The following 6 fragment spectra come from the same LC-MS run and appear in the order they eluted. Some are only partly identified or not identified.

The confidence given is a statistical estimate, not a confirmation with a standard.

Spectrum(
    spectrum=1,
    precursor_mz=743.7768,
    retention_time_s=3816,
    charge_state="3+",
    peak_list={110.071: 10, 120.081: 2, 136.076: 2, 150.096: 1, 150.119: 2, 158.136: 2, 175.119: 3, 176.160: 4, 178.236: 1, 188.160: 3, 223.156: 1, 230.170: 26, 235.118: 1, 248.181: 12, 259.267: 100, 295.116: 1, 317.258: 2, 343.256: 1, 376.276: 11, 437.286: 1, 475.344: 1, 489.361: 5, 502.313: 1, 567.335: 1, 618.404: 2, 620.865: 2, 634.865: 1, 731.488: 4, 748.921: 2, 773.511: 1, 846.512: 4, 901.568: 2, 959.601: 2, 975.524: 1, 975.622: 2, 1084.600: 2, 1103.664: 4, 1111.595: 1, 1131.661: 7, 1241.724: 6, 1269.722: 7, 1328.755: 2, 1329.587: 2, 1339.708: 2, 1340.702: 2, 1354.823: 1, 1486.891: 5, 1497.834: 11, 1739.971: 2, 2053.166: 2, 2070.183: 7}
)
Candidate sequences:
1. (tmt)-WK(tmt)QTEHLDLELK(tmt) as its M+2 isotope: firm
Labelled peaks: 376.276 = y1, 489.361 = y2, 618.404 = y3, 731.488 = y4, 846.512 = y5, 959.601 = y6, 773.511 = b2, 901.568 = b3, 1131.661 = b5, 634.865 = b6^2, 748.921 = b8^2, 1103.664 = a5, 110.071 = imm(H), 230.170 = tag ion

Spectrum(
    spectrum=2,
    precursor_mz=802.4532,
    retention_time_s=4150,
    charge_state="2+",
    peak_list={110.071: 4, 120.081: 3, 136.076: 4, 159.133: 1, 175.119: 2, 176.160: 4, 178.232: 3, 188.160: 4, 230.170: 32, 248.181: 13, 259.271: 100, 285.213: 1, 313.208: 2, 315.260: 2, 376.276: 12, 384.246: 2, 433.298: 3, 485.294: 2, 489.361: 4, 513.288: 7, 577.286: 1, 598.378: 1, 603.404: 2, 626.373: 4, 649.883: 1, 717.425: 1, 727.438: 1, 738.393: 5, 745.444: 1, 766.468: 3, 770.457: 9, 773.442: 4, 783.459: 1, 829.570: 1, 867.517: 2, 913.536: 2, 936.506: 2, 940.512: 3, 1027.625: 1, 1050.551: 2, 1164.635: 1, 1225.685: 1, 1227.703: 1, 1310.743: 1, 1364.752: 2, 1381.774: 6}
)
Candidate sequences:
1. (tmt)-M(ox)AEIFYNLK(tmt) as its M+1 isotope: good
Labelled peaks: 376.276 = y1, 489.361 = y2, 603.404 = y3, 766.468 = y4, 913.536 = y5, 577.286 = b3, 384.246 = b2-64, 513.288 = b3-64, 626.373 = b4-64, 773.442 = b5-64, 936.506 = b6-64, 1050.551 = b7-64, 120.081 = imm(F), 136.076 = imm(Y), 230.170 = tag ion

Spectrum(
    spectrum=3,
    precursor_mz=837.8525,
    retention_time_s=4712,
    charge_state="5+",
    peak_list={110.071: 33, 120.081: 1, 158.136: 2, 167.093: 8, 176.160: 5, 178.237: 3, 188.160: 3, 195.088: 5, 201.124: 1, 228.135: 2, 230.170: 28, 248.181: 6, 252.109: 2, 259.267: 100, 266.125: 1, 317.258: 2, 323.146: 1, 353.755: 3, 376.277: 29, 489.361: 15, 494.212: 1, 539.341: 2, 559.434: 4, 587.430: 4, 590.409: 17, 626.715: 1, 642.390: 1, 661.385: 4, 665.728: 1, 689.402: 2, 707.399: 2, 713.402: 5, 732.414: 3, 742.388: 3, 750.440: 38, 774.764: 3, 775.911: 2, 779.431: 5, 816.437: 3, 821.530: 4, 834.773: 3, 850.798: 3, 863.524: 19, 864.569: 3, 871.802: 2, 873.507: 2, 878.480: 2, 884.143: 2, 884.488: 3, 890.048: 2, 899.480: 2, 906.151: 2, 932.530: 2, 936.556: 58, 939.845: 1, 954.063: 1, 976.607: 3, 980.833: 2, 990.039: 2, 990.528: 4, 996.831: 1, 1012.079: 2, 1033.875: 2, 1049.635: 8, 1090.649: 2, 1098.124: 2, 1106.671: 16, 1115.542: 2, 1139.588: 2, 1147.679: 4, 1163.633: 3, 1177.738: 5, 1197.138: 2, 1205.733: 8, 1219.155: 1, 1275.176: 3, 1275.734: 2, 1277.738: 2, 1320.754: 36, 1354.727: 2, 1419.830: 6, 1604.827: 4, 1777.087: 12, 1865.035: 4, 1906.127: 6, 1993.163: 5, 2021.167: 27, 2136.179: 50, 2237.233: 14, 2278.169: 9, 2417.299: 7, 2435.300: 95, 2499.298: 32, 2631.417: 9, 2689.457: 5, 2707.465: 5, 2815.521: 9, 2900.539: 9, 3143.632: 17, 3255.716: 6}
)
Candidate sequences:
1. (tmt)-K(tmt)FSDLGVDVK(tmt)EDDTM(ox)DITGHGAGNLIC(cam)TLK(tmt) as its M+3 isotope: firm
Labelled peaks: 376.277 = y1, 489.361 = y2, 590.409 = y3, 750.440 = y4, 863.524 = y5, 976.607 = y6, 1090.649 = y7, 1147.679 = y8, 1275.734 = y10, 587.430 = b1, 821.530 = b3, 936.556 = b4, 1049.635 = b5, 1106.671 = b6, 1205.733 = b7, 1320.754 = b8, 1419.830 = b9, 1777.087 = b10, 1906.127 = b11, 2021.167 = b12, 2136.179 = b13, 2237.233 = b14, 2499.298 = b16, 2435.300 = b16-64, 2900.539 = b21-64, 3255.716 = b25-64, 559.434 = a1, 1177.738 = a7, 1993.163 = a12, 167.093 = int(GH-28), 195.088 = int(GH), 228.135 = int(NL), 252.109 = int(GHG), 266.125 = int(HGA), 323.146 = int(GHGA), 110.071 = imm(H), 120.081 = imm(F), 230.170 = tag ion

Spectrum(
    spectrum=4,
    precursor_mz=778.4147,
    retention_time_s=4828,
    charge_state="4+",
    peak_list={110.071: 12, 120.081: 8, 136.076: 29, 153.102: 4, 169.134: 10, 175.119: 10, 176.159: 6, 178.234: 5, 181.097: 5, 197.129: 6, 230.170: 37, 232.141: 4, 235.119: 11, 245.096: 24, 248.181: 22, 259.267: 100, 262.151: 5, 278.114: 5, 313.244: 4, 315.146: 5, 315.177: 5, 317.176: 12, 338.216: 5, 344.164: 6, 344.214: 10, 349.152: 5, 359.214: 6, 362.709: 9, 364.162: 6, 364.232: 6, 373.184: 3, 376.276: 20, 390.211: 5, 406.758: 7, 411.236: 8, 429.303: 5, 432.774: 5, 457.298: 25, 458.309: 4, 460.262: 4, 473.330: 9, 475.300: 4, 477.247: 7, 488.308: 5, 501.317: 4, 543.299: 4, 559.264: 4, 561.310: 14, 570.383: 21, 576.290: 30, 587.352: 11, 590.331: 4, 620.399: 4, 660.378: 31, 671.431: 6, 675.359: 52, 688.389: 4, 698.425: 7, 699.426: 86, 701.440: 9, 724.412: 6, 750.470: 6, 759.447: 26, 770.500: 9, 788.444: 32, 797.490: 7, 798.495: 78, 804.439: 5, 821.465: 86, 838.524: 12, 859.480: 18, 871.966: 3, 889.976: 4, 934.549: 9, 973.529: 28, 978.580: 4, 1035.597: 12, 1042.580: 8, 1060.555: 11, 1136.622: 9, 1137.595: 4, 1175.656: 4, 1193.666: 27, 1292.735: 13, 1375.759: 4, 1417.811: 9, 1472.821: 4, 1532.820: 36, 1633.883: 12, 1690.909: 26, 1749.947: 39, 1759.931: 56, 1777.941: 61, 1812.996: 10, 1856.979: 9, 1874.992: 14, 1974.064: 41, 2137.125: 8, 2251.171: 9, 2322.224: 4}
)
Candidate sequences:
1. (tmt)-ETTVVWDK(tmt)DTGSPVYNAIVWQSR as its M+1 isotope: firm
Labelled peaks: 175.119 = y1, 262.151 = y2, 390.211 = y3, 576.290 = y4, 675.359 = y5, 788.444 = y6, 859.480 = y7, 973.529 = y8, 359.214 = b1, 460.262 = b2, 561.310 = b3, 660.378 = b4, 759.447 = b5, 1060.555 = b7, 1417.811 = b8, 1633.883 = b10, 1690.909 = b11, 1777.941 = b12, 1874.992 = b13, 1974.064 = b14, 2137.125 = b15, 2251.171 = b16, 2322.224 = b17, 373.184 = y3-17, 559.264 = y4-17, 543.299 = b3-18, 1759.931 = b12-18, 1856.979 = b13-18, 1749.947 = a12, 349.152 = int(YNA), 136.076 = imm(Y), 230.170 = tag ion

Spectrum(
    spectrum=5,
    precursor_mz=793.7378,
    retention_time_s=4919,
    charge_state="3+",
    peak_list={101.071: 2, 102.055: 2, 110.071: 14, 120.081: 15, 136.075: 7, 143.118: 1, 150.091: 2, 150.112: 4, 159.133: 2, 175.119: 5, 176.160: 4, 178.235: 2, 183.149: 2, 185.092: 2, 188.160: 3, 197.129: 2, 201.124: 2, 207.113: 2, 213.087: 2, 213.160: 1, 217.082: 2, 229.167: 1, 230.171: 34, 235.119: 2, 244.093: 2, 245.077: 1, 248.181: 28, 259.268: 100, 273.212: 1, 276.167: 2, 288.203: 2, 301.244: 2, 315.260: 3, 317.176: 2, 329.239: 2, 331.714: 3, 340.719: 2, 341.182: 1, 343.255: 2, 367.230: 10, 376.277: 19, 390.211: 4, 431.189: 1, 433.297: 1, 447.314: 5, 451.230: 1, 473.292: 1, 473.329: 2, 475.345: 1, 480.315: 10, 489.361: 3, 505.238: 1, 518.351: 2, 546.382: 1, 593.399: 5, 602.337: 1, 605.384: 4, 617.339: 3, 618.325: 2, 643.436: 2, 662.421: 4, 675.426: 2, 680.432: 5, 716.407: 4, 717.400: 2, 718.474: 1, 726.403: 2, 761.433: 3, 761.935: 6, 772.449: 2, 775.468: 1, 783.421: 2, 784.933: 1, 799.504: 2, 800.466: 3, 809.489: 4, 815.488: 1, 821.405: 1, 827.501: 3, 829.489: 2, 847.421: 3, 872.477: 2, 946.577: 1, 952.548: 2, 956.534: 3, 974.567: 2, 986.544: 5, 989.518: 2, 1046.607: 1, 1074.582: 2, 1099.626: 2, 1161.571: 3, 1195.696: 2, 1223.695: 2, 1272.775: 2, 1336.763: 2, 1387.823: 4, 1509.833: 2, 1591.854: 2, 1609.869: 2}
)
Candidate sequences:
1. (tmt)-HIISFFN(deam)EGDC(cam)LVLNNTR: fair
2. (tmt)-HIISFFNEGDC(cam)LVLNNTR as its M+1 isotope: speculative
Either deamidation, or the instrument picked a heavier isotope.
Labelled peaks (best match): 175.119 = y1, 276.167 = y2, 390.211 = y3, 617.339 = y5, 716.407 = y6, 829.489 = y7, 989.518 = y8, 1161.571 = y10, 367.230 = b1, 480.315 = b2, 593.399 = b3, 680.432 = b4, 340.719 = b4^2, 827.501 = b5, 974.567 = b6, 662.421 = b4-18, 331.714 = b4-18^2, 809.489 = b5-18, 799.504 = a5, 946.577 = a6, 102.055 = imm(E), 110.071 = imm(H), 120.081 = imm(F), 230.171 = tag ion

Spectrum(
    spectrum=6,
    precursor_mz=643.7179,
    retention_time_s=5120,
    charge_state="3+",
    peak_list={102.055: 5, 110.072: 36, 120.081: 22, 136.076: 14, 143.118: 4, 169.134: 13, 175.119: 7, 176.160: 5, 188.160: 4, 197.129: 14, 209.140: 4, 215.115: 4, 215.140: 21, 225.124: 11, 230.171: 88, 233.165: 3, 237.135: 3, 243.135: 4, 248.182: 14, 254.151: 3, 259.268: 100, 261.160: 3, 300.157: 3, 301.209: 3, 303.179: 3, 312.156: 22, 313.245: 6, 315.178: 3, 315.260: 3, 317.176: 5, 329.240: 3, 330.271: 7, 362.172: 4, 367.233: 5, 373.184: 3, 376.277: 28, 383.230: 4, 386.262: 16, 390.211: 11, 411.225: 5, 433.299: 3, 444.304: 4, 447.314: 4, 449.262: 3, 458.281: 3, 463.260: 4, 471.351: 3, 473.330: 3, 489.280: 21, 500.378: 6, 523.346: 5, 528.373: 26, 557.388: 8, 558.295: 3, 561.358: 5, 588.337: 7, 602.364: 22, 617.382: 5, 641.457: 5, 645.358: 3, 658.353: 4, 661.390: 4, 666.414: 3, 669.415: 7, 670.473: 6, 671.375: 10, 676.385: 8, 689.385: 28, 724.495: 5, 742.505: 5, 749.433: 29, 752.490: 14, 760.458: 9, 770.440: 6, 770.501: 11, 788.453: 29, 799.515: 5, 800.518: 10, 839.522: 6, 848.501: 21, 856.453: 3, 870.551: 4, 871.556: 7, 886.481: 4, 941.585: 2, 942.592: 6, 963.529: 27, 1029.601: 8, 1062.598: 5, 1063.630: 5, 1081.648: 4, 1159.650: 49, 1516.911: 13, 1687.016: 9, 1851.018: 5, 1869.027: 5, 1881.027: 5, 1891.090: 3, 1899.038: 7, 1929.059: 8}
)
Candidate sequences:
1. ELGLK(tmt)PVDVFLVSAGR: firm
Labelled peaks: 175.119 = y1, 303.179 = y3, 390.211 = y4, 489.280 = y5, 602.364 = y6, 749.433 = y7, 848.501 = y8, 963.529 = y9, 1062.598 = y10, 1159.650 = y11, 1516.911 = y12, 1687.016 = y14, 243.135 = b2, 300.157 = b3, 770.501 = b5, 1081.648 = b8, 215.115 = y2-17, 373.184 = y4-17, 225.124 = b2-18, 752.490 = b5-18, 1063.630 = b8-18, 102.055 = a1, 215.140 = a2, 742.505 = a5, 312.156 = int(PVD), 362.172 = int(DVF), 411.225 = int(PVDV), 528.373 = int(GLK(tmt)), 558.295 = int(PVDVF), 641.457 = int(LGLK(tmt)), 669.415 = int(K(tmt)PVD), 671.375 = int(PVDVFL), 120.081 = imm(F), 230.171 = tag ion

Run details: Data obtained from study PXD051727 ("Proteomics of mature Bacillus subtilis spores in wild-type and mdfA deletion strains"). Sample source (organism): Bacillus subtilis PY79. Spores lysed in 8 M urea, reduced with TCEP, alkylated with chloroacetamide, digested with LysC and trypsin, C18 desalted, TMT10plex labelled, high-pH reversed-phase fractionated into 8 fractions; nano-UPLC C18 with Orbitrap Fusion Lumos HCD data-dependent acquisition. Sample conditions: strain: PY79; material: mature spores; extract: high pH reversed-phase peptide fraction; fraction: 5. Enzymatic digestion was performed using trypsin.